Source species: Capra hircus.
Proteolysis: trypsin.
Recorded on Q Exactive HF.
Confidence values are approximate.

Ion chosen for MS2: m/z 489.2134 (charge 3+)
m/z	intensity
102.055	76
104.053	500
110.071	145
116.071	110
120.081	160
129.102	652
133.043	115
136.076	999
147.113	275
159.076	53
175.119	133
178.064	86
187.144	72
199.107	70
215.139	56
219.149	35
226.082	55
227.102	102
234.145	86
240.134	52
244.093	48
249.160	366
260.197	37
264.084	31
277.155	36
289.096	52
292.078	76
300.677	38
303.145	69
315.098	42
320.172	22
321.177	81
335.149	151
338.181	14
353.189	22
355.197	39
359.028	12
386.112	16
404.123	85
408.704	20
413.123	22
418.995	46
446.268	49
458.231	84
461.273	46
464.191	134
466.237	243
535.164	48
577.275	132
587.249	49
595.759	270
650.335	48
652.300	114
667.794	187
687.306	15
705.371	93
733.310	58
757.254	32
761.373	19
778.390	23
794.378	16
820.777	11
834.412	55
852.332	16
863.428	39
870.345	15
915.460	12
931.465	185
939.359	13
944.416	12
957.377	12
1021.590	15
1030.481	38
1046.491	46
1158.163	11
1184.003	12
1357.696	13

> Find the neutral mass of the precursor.
It comes to 1464.618 Da, via (m/z − 1.00728) × 3.

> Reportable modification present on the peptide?
Yes, it carries carbamidomethylation on C2 and carbamidomethylation on C10.

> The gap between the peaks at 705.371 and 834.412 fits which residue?
The spacing comes out at 129.041. That corresponds to glutamate (E), residue mass 129.043.

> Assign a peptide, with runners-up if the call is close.
MC(+57.02)QDPEKIEC(+57.02)R
Confidence in the match: 99%

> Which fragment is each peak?
102.055 imm. E, 104.053 imm. M, 133.043 imm. C(cam), 175.119 y1, 264.084 a2, 292.078 b2, 335.149 y2, 353.189 y5²⁺, 355.197 int PEK, 404.123 int C(+57.02)QD, 408.704 y6-H2O²⁺, 464.191 y3, 466.237 y7²⁺, 535.164 b4, 577.275 y4, 667.794 y10²⁺, 705.371 y5, 733.310 prec²⁺, 834.412 y6, 931.465 y7, 1046.491 y8
Likely interfering peptide: YIC(+57.02)DHQDTLSSK, 3+, precursor 489.56. Ions: 147.113 y1, 234.145 y2, 277.155 b2, 321.177 y3, 650.335 y6, 778.390 y7, 1030.481 y9